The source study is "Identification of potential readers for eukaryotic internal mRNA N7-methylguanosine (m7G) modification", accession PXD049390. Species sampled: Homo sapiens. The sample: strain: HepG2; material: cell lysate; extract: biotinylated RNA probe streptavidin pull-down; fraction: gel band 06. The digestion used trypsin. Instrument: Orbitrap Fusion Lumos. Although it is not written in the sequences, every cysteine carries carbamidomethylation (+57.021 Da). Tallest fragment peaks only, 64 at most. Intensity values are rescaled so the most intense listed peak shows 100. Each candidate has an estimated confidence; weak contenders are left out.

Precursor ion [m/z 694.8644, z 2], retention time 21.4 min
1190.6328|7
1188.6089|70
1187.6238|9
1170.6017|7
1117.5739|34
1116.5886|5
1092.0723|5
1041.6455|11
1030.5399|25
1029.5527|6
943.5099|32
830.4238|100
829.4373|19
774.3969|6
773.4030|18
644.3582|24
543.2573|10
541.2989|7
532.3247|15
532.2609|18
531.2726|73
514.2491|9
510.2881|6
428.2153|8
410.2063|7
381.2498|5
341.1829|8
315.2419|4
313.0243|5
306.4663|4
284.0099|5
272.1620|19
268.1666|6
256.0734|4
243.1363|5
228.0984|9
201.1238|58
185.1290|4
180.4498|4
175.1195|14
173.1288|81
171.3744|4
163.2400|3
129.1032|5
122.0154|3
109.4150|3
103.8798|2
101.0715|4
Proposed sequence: TVASSLGQ(+0.98)IPMQR (secure)
Mods: deamidation on Q8
Chemical formula: C58H101N17O20S
Calculated mass: 1387.7130 Da
Intensity explained: 75%
Bond coverage: 9 of 12
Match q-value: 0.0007
Protein match: Zinc finger protein 346 (ZNF346, Q9UL40)
Taxon: Homo sapiens
Observed mass: 1387.714 Da
Order not fixed by the main ion series: T1-V2, P10-Q12
Fragment ions: y1 at 175.12, y4 at 531.27, y5 at 644.36, y6 at 773.40, y7 at 830.42, y8 at 943.51, y9 at 1030.54, y10 at 1117.57, y11 at 1188.61, b2 at 201.12, b3 at 272.16, y4-NH3 at 514.25, y11-H2O at 1170.60, b4-H2O at 341.18, b5-H2O at 428.22, b6-H2O at 541.30, a2 at 173.13, internal-Q(+0.98)I at 243.14, Imm-Q at 101.07